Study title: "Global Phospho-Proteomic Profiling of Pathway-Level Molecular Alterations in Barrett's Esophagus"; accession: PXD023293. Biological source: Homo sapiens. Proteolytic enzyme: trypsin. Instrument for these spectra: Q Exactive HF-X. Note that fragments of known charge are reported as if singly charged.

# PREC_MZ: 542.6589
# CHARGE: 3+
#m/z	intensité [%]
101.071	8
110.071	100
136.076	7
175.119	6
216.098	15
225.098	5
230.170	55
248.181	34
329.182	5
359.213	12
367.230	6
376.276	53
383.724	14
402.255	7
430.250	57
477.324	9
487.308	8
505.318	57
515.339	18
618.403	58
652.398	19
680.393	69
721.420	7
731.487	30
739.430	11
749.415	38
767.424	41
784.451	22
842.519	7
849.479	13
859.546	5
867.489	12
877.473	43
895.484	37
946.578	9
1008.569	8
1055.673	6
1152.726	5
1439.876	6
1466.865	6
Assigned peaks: 101.071 immonium Q; 110.071 immonium H; 216.098 internal SQ; 225.098 internal HS; 230.170 tag ion; 329.182 internal SQL; 359.213 b1; 376.276 y1; 402.255 a2; 430.250 b2; 487.308 y2-18; 505.318 y2; 515.339 a3; 618.403 y3; 652.398 a4; 680.393 b4; 731.487 y4; 739.430 a5; 749.415 b5-18; 767.424 b5; 842.519 y5-17; 859.546 y5; 867.489 a6; 877.473 b6-18; 895.484 b6; 946.578 y6; 1008.569 b7
Proposed peptide: [TMT6plex]-EAIHSQLLEK[TMT6plex]
Estimated probability: 99%
Other contenders: none in contention
Molecular formula: C67[13C]8H126N16[15N]2O21 | Source protein: Prefoldin subunit 1 (PFDN1, O60925) | Measured neutral mass: 1624.955 Da | Stretches of unproven order: I3-H4